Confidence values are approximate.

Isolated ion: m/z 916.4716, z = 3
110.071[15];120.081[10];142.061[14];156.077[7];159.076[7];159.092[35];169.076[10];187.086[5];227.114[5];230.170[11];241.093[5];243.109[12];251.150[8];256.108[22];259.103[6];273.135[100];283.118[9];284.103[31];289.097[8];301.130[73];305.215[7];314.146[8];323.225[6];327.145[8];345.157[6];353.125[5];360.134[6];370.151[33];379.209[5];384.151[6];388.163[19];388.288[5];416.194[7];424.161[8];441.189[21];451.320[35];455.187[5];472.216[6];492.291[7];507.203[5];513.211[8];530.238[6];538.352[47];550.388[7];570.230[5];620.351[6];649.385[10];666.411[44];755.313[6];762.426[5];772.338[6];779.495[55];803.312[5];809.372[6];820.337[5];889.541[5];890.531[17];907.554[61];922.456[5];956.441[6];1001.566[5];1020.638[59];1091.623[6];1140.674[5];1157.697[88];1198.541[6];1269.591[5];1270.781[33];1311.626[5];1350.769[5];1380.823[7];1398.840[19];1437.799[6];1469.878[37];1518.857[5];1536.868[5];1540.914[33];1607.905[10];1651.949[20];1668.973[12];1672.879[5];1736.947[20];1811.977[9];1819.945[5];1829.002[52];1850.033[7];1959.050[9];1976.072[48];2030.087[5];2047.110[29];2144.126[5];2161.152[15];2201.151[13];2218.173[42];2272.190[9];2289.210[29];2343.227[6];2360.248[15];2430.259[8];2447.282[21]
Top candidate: NWSAAGNAFC(cam)QAAQLHLQLQSK(tmtpro)
Chance of being right: 99%
Precursor error: -0.2 ppm
Intensity explained: 84%
Bonds covered: 20 of 21
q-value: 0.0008
Protein: Alpha-soluble NSF attachment protein (Napa, P54921)
Protein positions: 57-78
Taxon: Rattus norvegicus
Measured neutral mass: 2746.393 Da
Order not shown by the fragments: N1-W2
Fragment ions: {"110.07": "imm(H)", "120.08": "imm(F)", "159.08": "internal SA", "159.09": "imm(W)", "243.11": "internal AGN", "251.15": "internal LH", "273.14": "a_2", "283.12": "b_2-H2O", "284.10": "b_2-NH3", "289.10": "internal C(cam)Q", "301.13": "b_2", "305.22": "cleaved tag", "314.15": "internal AAGN", "327.15": "internal WSA-H2O", "345.16": "internal WSA", "360.13": "internal C(cam)QA", "370.15": "b_3-H2O", "379.21": "internal QLH", "388.16": "b_3", "416.19": "internal WSAA", "441.19": "b_4-H2O", "451.32": "y_1", "492.29": "internal QLHL", "507.20": "internal AFC(cam)Q", "513.21": "b_5-NH3", "530.24": "b_5", "538.35": "y_2", "570.23": "b_6-NH3", "649.39": "y_3-NH3", "666.41": "y_3", "755.31": "b_8-NH3", "772.34": "b_8", "779.50": "y_4", "889.54": "y_5-H2O", "890.53": "y_5-NH3", "907.55": "y_5", "1020.64": "y_6", "1140.67": "y_7-NH3", "1157.70": "y_7", "1270.78": "y_8", "1380.82": "y_9-H2O", "1398.84": "y_9", "1469.88": "y_10", "1540.91": "y_11", "1651.95": "y_12-NH3", "1668.97": "y_12", "1811.98": "y_13-NH3", "1829.00": "y_13", "1959.05": "y_14-NH3", "1976.07": "y_14", "2030.09": "y_15-NH3", "2047.11": "y_15", "2144.13": "y_16-NH3", "2161.15": "y_16", "2201.15": "y_17-NH3", "2218.17": "y_17", "2272.19": "y_18-NH3", "2289.21": "y_18", "2343.23": "y_19-NH3", "2360.25": "y_19", "2430.26": "y_20-NH3", "2447.28": "y_20"}

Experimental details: The material is from Rattus norvegicus. Recorded for this sample: material: hippocampus; time: young adult (8 weeks old at start); tmt mix: ethanol gavage and water gavage rats; fraction: 9. Proteins were cut into peptides with trypsin. Analysis was carried out on Q Exactive HF.